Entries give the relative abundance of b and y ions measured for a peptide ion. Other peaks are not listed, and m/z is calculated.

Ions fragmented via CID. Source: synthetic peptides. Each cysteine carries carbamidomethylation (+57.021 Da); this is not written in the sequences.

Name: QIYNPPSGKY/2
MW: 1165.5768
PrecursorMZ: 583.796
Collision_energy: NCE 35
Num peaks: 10
242.150 6 b2
367.198 3 y3
454.230 6 y4
463.224 6 y8++
493.259 6 b9++
519.256 12 b4
551.282 9 y5
648.335 100 y6
762.378 15 y7
925.441 18 y8

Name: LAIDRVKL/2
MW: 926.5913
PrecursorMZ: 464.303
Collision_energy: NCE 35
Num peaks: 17
185.128 25 b2
258.187 1 y4++
260.197 7 y2
298.213 3 b3
315.700 3 y5++
359.265 3 y3
372.242 54 y6++
398.756 31 b7++
407.761 100 y7++
413.239 8 b4
515.366 14 y4
569.341 6 b5
630.393 29 y5
668.409 24 b6
743.477 51 y6
796.504 8 b7
814.515 14 y7

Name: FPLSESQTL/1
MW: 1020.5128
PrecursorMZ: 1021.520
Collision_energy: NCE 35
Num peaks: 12
358.213 11 b3
361.208 3 y3
445.245 10 b4
448.240 3 y4
574.287 53 b5
577.283 6 y5
661.319 21 b6
664.315 14 y6
777.399 13 y7
789.378 100 b7
874.452 23 y8
890.425 89 b8

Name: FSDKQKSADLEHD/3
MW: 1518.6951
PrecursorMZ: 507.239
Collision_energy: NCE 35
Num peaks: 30
235.108 16 b2
239.618 3 b4++
257.119 3 y4++
271.104 25 y2
303.648 1 b5++
314.632 3 y5++
350.135 15 b3
367.695 31 b6++
393.667 30 y7++
400.146 8 y3
411.211 27 b7++
446.730 19 b8++
457.714 7 y8++
478.230 15 b4
513.230 26 y4
521.744 3 y9++
560.785 7 b10++
585.791 49 y10++
606.288 21 b5
625.307 54 b11++
628.257 48 y5
643.305 95 y11++
686.821 100 y12++
693.836 24 b12++
699.294 34 y6
734.383 27 b6
786.326 43 y7
892.452 2 b8
914.421 3 y8
1042.480 2 y9

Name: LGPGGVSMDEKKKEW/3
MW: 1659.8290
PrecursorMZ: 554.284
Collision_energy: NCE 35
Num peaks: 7
424.237 14 y6++
590.787 14 y9++
640.321 7 y10++
668.832 21 y11++
697.343 36 y12++
745.869 100 y13++
774.380 100 y14++

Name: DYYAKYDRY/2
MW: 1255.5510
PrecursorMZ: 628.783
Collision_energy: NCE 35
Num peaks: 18
279.098 23 b2
321.150 2 b5++
338.182 21 y2
372.687 8 y5++
408.206 12 y6++
442.161 32 b3
453.209 15 y3
489.738 76 y7++
513.198 13 b4
538.246 24 b8++
571.269 100 y8++
616.273 78 y4
641.293 2 b5
744.367 55 y5
804.356 6 b6
815.405 65 y6
919.383 13 b7
978.468 17 y7

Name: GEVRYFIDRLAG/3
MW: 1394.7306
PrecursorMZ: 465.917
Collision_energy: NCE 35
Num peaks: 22
147.076 1 y2
187.071 13 b2
266.148 1 y5++
286.140 2 b3
303.156 2 b5++
322.690 19 y6++
376.690 75 b6++
396.224 6 y7++
416.262 8 y4
433.232 55 b7++
442.241 12 b4
490.745 4 b8++
531.289 99 y5
555.806 18 y9++
568.796 7 b9++
605.304 100 b5
625.338 63 b10++
644.373 56 y6
660.857 64 b11++
752.373 20 b6
791.441 1 y7
865.457 1 b7

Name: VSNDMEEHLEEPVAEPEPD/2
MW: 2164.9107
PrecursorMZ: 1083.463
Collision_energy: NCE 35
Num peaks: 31
457.193 38 y4
586.235 15 y5
657.273 13 y6
755.330 1 b13++
756.341 2 y7
790.849 1 b14++
805.303 2 b7
853.394 91 y8
855.370 26 b15++
875.877 2 y15++
903.896 3 b16++
933.391 5 y16++
942.362 4 b8
968.417 31 b17++
982.436 24 y9
990.412 2 y17++
1016.944 5 b18++
1033.928 4 y18++
1055.446 13 b9
1111.479 3 y10
1184.489 28 b10
1224.563 1 y11
1313.531 100 b11
1361.622 2 y12
1410.584 2 b12
1490.665 2 y13
1509.653 32 b13
1580.690 44 b14
1619.707 1 y14
1709.732 74 b15
1935.828 12 b17

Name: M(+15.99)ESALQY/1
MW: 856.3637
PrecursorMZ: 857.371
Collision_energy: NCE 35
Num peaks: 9
277.085 10 b2
310.140 6 y2
364.117 8 b3
423.224 6 y3
435.154 17 b4
494.261 4 y4
548.238 67 b5
581.293 10 y5
676.297 100 b6

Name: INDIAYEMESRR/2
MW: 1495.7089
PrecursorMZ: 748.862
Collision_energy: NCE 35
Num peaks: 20
343.161 14 b3
418.252 8 y3
456.245 2 b4
485.724 2 y7++
521.243 4 y8++
527.282 2 b5
547.295 1 y4
577.785 100 y9++
635.298 10 y10++
661.806 7 b11++
678.335 9 y5
690.346 1 b6
692.320 4 y11++
807.378 2 y6
819.388 2 b7
950.429 1 b8
970.441 2 y7
1041.478 3 y8
1079.471 1 b9
1322.604 8 b11

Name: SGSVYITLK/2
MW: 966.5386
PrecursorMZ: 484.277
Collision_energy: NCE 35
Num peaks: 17
145.061 4 b2
147.113 2 y1
232.093 12 b3
260.197 5 y2
331.161 15 b4
361.245 17 y3
412.250 16 y7++
440.761 2 y8++
474.329 15 y4
494.225 3 b5
607.309 8 b6
637.392 100 y5
708.356 3 b7
736.460 26 y6
821.440 3 b8
823.492 24 y7
880.514 3 y8